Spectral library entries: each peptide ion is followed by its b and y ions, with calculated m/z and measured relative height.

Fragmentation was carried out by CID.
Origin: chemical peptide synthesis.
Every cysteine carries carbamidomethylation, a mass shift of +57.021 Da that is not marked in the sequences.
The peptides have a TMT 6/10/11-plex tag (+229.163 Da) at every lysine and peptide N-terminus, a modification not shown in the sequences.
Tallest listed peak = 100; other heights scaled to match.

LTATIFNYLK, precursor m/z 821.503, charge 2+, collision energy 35
343.2543 34 b1
376.2757 48 y1
444.3019 29 b2
489.3598 32 y2
515.3391 31 b3
599.8553 3 y8^2+
616.3867 59 b4
652.4232 29 y3
729.4708 53 b5
766.4661 42 y4
876.5392 28 b6
913.5345 100 y5
990.5822 27 b7
1026.6185 35 y6
1127.6663 43 y7
1153.6455 31 b8
1198.7034 31 y8
1266.7295 30 b9
1299.7510 58 y9

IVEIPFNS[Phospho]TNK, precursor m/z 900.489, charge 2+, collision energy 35
343.2543 16 b1
376.2757 18 y1
442.3227 15 b2
490.3187 6 y2
510.2417 4 y6^2+
558.7681 3 y7^2+
571.3653 62 b3
591.3663 18 y3
684.4493 100 b4
729.3656 5 y10^2+
758.3647 5 y4
781.5021 5 b5
872.4077 45 y5
928.5705 6 b6
1019.4760 24 y6
1042.6134 7 b7
1116.5288 60 y7
1229.6129 9 y8
1310.6595 2 b9
1358.6555 2 y9
1424.7024 5 b10
1457.7239 8 y10

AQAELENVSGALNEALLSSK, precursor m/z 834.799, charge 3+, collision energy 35
301.2073 4 b1
376.2757 69 y1
429.2659 4 b2
463.3078 76 y2
500.3030 4 b3
545.8189 4 y8^2+
550.3398 100 y3
629.3456 11 b4
663.4238 41 y4
666.3903 4 y11^2+
709.9062 4 y12^2+
742.4297 11 b5
759.4404 4 y13^2+
776.5079 22 y5
816.4619 20 y14^2+
847.5450 11 y6
871.4723 19 b6
880.9832 6 y15^2+
937.5253 4 y16^2+
985.5152 9 b7
1084.5836 54 b8
1090.6306 7 y8
1101.5944 2 y19^2+
1171.6156 11 b9
1203.7146 2 y9
1228.6371 6 b10
1299.6742 13 b11
1412.7583 15 b12
1526.8011 2 b13